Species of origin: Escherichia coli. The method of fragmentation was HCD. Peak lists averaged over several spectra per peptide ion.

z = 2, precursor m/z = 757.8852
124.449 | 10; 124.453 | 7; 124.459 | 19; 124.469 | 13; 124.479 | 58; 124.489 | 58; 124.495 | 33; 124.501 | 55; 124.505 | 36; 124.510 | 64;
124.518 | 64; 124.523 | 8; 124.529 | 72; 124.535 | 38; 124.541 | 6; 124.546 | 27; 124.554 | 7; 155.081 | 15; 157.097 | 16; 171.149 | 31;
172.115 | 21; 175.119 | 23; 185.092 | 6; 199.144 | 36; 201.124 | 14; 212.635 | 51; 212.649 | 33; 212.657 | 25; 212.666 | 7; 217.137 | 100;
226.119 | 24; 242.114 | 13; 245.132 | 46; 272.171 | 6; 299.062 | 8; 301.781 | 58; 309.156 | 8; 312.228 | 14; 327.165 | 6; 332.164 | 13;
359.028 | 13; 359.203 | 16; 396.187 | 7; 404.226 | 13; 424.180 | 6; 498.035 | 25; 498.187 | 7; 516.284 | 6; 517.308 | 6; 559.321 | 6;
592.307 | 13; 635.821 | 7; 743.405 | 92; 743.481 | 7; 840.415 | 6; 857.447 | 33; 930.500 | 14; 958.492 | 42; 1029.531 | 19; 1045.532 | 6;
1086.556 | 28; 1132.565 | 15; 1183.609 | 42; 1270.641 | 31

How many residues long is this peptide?
It contains 14 residues.

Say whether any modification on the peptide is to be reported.
No, none to report.

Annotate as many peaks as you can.
a2 at 217.14, y6 at 743.41, b2 at 245.13, y8 at 958.49, y11 at 1183.61, y7 at 857.45, y12 at 1270.64, y10 at 1086.56, int PGA at 226.12, y1 at 175.12, y9 at 1029.53, y3 at 404.23, b3 at 332.16, int SPG at 242.11, y11++ at 592.31, y12++ at 635.82, int PGAT at 327.17, y7-NH3 at 840.42, y4 at 517.31

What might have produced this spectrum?
MISPGATNPELTQR [0.99]